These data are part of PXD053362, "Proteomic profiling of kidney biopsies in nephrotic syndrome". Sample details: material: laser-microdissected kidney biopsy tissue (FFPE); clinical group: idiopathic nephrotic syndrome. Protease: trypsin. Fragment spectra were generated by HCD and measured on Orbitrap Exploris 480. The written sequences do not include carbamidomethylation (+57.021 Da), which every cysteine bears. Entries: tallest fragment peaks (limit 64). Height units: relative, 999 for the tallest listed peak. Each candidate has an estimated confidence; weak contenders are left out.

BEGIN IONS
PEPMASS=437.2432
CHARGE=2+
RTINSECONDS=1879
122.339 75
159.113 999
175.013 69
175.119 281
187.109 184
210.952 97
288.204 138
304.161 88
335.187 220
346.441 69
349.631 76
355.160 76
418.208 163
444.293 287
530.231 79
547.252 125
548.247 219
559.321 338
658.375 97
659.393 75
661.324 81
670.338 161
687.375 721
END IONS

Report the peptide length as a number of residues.
Residue count: 8.

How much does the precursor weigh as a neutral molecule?
It comes to 872.472 Da, via (m/z − 1.00728) × 2.

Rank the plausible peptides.
- SVQDGVLR: very high

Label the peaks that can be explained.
[(159.11, "a2"), (175.12, "y1"), (187.11, "b2"), (288.20, "y2"), (335.19, "y6-H2O++"), (444.29, "y4"), (559.32, "y5"), (687.38, "y6")]

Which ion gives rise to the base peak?
The m/z 159.113 peak is a2, meaning the first 2 residues (SV), charge 1+, minus CO.

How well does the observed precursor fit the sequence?
The deviation from the calculated m/z of 437.2431 is +0.3 ppm.